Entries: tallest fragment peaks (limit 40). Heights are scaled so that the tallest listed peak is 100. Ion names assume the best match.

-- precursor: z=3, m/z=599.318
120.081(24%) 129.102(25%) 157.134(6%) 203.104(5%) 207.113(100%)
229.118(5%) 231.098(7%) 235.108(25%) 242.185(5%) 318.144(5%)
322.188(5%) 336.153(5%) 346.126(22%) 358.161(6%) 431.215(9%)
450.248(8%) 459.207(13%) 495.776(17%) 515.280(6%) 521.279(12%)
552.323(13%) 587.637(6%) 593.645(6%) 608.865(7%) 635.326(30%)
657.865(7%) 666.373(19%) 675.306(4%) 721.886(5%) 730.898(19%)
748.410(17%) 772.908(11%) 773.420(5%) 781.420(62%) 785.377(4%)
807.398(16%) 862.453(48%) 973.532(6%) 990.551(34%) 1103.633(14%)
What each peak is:
* 322.188 = y(2) +FR
* 450.248 = y(3) +Q
* 521.279 = y(4) +A
* 635.326 = y(5) +N
* 748.410 = y(6) +L
* 862.453 = y(7) +N
* 990.551 = y(8) +K
* 495.776 = y(8)++
* 1103.633 = y(9) +I
* 552.323 = y(9)++
* 608.865 = y(10)++ +I
* 666.373 = y(11)++ +D
* 730.898 = y(12)++ +E
* 781.420 = y(13)++ +T
* 235.108 = b(2) +SF
* 336.153 = b(3) +T
* 973.532 = y(8)-NH3
* 657.865 = y(11)-NH3++
* 721.886 = y(12)-H2O++
* 772.908 = y(13)-NH3++
* 318.144 = b(3)-H2O
* 675.306 = b(6)-H2O
* 207.113 = a(2)
* 593.645 = p-NH3+++
* 203.104 = internal TE-CO
* 229.118 = internal DI
* 231.098 = internal TE
* 242.185 = internal IK
* 346.126 = internal TED
* 358.161 = internal EDI
* 459.207 = internal TEDI
* 120.081 = immonium F
Interpretation: SFTEDIIKNLNAQFR
Confidence: almost certain, 99%
Also possible: none close
Mods: none
Calculated monoisotopic mass: 1794.9264 Da
Intensity explained: 88%
Backbone bonds with an ion: 12 of 14
Protein: Phosphoadenosine phosphosulfate reductase (Celly_1969, F0RD90)
Taxon: Cellulophaga lytica

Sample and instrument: Species listed for the study: Cellulophaga lytica and Pseudosulfitobacter pseudonitzschiae. Sample conditions: material: cells from agar colonies; medium: RMAR agar (1.2% agar). Protease used: trypsin. MS/MS on Orbitrap Exploris 480, fragmentation by HCD.